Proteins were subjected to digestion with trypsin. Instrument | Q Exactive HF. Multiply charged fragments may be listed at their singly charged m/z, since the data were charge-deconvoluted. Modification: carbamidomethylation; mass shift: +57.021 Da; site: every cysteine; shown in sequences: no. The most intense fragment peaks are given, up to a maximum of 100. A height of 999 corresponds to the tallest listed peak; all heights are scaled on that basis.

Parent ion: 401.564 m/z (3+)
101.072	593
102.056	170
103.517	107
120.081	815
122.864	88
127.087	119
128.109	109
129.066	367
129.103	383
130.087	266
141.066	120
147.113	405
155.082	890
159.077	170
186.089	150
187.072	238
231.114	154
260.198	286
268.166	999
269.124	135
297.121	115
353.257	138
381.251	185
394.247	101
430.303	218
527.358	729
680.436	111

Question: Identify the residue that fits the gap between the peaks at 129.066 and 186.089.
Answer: The difference is 57.023, which corresponds to glycine (G), residue mass 57.021.

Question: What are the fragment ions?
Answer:
a2 101.07
imm(E) 102.06
imm(F) 120.08
int(PG-CO) 127.09
b2 129.07
y1-H2O 129.10
y1-NH3 130.09
y1 147.11
int(PG) 155.08
int(GE-CO) 159.08
b3 186.09
int(GE) 187.07
y2 260.20
int(LPG) 268.17
b4-H2O 297.12
int(LPGL) 381.25
y4 430.30
y5 527.36

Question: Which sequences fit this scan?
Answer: {"GAGEFTLPGLLK": "99%"}

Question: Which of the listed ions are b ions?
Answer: b2 and b3.

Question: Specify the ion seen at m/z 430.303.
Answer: The peak at m/z 430.303 comes from y4, that is, the last 4 residues (GLLK), charge 1+.

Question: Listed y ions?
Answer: y1, y2, y4 and y5.